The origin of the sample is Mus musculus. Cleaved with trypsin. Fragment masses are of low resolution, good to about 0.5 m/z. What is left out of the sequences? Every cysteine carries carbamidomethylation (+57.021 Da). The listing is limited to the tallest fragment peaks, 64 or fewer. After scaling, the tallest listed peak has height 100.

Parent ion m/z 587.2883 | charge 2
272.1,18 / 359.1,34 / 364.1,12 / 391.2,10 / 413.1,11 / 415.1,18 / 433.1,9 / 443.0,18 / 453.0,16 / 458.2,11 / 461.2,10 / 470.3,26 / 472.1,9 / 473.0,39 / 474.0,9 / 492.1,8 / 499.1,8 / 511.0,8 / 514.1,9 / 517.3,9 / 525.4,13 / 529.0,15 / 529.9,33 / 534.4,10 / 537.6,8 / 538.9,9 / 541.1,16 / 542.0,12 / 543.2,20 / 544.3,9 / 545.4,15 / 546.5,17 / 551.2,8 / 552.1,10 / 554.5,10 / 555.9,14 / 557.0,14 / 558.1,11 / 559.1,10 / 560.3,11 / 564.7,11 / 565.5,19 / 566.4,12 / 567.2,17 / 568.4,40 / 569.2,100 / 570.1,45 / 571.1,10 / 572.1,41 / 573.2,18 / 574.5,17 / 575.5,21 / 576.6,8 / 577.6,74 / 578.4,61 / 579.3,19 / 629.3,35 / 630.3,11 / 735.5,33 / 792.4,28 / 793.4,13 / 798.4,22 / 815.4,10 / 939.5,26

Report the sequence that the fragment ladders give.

The precursor sits at m/z 587.2883 with charge 2+, so the neutral mass is 1172.562 Da.

Beginning at water plus a proton (19.018), read the y ions from the C-terminus:
y2 272.1: +253.1 = a gap that may be P + R (this step gives no order)
y3 359.1: +87.0 = S
y4 458.2: +99.1 = V
y5 572.1: +113.9 = N
y6 629.3: +57.2 = G
y7 792.4: +163.1 = Y
y8 939.5: +147.1 = F
From the final y ion to the full peptide (MH+): 234.1 = a gap that may be A + Y, or F + S, or H + P, or M(+15.99) + S (this step gives no order)

These steps get as far as {234.1}FYGNVS{253.1}, leaving the gaps open.

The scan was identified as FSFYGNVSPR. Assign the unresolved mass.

234.1 = FS (calculated 234.100)
253.1 = PR (calculated 253.154)
Peptide mass: 1172.561 Da (calculated).

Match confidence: 99%
Ions assigned: 572.1 is y5, 629.3 is y6, 359.1 is y3, 792.4 is y7, 939.5 is y8, 470.3 is y8^2, 798.4 is b7-NH3, 573.2 is y5 13C, 272.1 is y2, 793.4 is y7 13C, 364.1 is b3-H2O, 458.2 is y4, 630.3 is y6 13C, 815.4 is b7, 517.3 is a4